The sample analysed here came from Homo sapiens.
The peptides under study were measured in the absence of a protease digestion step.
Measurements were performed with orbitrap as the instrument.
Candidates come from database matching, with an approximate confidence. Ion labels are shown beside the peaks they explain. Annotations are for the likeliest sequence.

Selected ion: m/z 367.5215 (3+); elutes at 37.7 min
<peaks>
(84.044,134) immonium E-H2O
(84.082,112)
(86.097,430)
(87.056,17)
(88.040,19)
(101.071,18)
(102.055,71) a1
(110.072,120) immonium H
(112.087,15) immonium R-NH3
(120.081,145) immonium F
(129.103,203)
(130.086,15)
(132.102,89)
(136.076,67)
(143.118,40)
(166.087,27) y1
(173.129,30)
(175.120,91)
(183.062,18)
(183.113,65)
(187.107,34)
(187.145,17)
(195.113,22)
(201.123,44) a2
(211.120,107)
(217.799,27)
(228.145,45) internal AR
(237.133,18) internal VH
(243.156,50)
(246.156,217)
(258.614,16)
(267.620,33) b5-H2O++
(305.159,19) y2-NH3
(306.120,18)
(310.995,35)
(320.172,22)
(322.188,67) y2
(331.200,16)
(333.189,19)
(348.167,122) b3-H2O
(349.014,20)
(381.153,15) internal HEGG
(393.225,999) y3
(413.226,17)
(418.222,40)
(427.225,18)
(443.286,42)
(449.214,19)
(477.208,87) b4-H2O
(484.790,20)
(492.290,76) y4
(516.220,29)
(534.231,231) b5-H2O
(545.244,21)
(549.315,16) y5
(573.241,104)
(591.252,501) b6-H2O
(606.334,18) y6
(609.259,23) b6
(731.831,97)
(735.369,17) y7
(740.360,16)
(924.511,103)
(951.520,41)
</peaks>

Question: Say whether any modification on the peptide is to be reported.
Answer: None to report.

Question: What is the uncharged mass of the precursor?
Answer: Result 1099.543 Da; calc: (m/z − 1.00728) × 3.

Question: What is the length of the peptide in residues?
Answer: 10 amino acid residues.

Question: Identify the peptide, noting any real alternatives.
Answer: EVHEGGVARF [very strong, 99%]

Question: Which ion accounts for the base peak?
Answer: For m/z 393.225, the assignment is y3: the last 3 residues (ARF), charge 1+.

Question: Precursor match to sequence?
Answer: Calculation gives m/z 367.5210, hence an error of +1.5 ppm.